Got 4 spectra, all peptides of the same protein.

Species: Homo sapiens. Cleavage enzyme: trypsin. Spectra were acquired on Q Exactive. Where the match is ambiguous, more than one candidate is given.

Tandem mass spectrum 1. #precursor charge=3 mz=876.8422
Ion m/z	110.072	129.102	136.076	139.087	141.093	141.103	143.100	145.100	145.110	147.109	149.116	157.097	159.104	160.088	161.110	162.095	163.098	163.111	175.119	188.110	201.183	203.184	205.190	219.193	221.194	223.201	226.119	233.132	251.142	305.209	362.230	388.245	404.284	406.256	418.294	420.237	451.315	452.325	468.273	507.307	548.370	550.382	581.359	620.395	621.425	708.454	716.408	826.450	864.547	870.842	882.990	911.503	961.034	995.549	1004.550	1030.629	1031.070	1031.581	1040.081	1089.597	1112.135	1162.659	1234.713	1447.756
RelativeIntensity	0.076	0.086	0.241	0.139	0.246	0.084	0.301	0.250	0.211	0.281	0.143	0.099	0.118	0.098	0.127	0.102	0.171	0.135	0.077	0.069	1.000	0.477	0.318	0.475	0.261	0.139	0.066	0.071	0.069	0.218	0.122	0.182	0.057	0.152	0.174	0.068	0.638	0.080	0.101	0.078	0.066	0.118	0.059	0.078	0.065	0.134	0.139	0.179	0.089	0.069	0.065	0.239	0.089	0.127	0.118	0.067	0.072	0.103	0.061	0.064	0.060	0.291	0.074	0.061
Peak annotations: Y immonium at 136.076; b1 at 406.256; y1 at 451.315; b2 at 507.307; y2 at 550.382; b3 at 620.395; y3 at 621.425; y4 at 708.454; b11++ at 716.408; b13++ at 826.450; y6 at 864.547; precursor-H2O+++ at 870.842; b14++ at 882.990; b15++ at 911.503; b16++ at 961.034; b17-H2O++ at 995.549; b17++ at 1004.550; b7-NH3 at 1030.629; b18-H2O++ at 1031.070; b18++ at 1040.081; b19++ at 1089.597; y19++ at 1112.135
Possible identities:
- (itraq8)-TTLTGLRPGTEYGIGVSAVK(itraq8), very strong, 99%

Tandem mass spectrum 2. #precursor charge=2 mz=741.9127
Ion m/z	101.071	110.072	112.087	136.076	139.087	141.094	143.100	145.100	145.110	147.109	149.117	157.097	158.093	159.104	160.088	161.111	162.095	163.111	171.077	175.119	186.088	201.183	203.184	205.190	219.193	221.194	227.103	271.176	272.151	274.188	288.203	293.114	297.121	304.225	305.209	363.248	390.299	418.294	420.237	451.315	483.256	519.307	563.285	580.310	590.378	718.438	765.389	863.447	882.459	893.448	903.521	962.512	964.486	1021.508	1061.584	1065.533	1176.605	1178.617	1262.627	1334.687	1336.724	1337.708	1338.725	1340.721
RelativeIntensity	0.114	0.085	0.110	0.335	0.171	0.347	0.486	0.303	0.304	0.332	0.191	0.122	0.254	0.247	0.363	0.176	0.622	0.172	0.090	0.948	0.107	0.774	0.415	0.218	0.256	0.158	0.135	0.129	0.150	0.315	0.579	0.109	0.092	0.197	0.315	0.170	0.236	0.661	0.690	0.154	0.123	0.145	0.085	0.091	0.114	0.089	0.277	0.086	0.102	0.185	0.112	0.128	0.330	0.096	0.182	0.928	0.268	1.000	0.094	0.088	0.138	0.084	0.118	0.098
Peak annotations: Q immonium at 101.071; R-NH3 immonium at 112.087; Y immonium at 136.076; y1-NH3 at 158.093; y1 at 175.119; y2-NH3 at 271.176; y2 at 288.203; a1 at 390.299; b1 at 418.294; y4-NH3 at 563.285; y4 at 580.310; b3 at 590.378; b4 at 718.438; y6 at 765.389; y7 at 893.448; b6 at 903.521; y8 at 964.486; y9 at 1065.533
Possible identities:
- (itraq8)-ITAQGQYELR, very strong, 99%

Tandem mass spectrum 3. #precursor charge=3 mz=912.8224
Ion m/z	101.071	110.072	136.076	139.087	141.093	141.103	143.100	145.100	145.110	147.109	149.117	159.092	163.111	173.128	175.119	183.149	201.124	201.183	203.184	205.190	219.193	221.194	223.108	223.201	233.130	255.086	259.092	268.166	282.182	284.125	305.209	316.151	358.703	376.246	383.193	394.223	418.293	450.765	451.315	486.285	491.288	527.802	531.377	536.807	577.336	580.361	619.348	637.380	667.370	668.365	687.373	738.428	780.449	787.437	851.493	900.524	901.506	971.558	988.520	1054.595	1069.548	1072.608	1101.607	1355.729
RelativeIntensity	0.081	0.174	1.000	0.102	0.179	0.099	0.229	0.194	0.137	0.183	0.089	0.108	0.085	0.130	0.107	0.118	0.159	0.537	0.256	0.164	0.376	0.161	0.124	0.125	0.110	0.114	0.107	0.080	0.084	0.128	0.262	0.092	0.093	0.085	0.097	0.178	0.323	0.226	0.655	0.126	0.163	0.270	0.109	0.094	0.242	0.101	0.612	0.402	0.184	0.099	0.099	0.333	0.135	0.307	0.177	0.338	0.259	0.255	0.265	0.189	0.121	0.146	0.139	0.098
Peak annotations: Q immonium at 101.071; Y immonium at 136.076; W immonium at 159.092; TV-CO internal at 173.128; TV internal at 201.124; PAI internal at 282.182; TVD internal at 316.151; y1 at 451.315; b1 at 491.288; y2 at 580.361; b2 at 619.348; y3 at 637.380; y4 at 738.428; b4 at 787.437; b5 at 900.524; b6 at 971.558; y6 at 988.520; b7-H2O at 1054.595; b7 at 1072.608; y7 at 1101.607; b10-H2O at 1355.729
Possible identities:
- (itraq8)-WQPAIATVDSYVISYTGEK(itraq8), very strong, 99%

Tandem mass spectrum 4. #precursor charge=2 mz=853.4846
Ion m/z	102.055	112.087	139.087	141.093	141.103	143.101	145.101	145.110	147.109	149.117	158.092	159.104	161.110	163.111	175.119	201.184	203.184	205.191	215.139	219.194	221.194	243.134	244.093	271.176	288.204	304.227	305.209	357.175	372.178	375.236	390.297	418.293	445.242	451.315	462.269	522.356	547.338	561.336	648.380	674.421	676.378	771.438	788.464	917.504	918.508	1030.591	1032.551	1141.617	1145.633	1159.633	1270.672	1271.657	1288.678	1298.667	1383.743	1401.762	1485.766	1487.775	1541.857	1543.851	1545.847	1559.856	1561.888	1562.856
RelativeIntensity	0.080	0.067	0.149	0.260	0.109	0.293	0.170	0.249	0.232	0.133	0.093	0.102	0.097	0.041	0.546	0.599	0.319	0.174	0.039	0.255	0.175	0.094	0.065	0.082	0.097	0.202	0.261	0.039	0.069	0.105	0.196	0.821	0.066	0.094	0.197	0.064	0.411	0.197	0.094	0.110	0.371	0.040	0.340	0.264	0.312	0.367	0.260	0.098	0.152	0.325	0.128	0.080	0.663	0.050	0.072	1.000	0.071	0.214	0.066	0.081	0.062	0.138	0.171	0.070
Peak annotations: E immonium at 102.055; R-NH3 immonium at 112.087; y1-NH3 at 158.092; y1 at 175.119; EL-CO internal at 215.139; EL internal at 243.134; EN internal at 244.093; y2-NH3 at 271.176; y2 at 288.204; LEN internal at 357.175; EEL internal at 372.178; y3 at 375.236; b1 at 418.293; y4-NH3 at 445.242; y4 at 462.269; b2 at 547.338; y5 at 561.336; y6 at 674.421; b3 at 676.378; y7-NH3 at 771.438; y7 at 788.464; y8 at 917.504; b5 at 918.508; y9 at 1030.591; b6 at 1032.551; y10-H2O at 1141.617; b7 at 1145.633; y10 at 1159.633; y11-H2O at 1270.672; y11-NH3 at 1271.657; y11 at 1288.678
Possible identities:
- (itraq8)-LEELENLVSSLR, very strong, 99%

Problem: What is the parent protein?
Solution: Tenascin (TNC, P24821).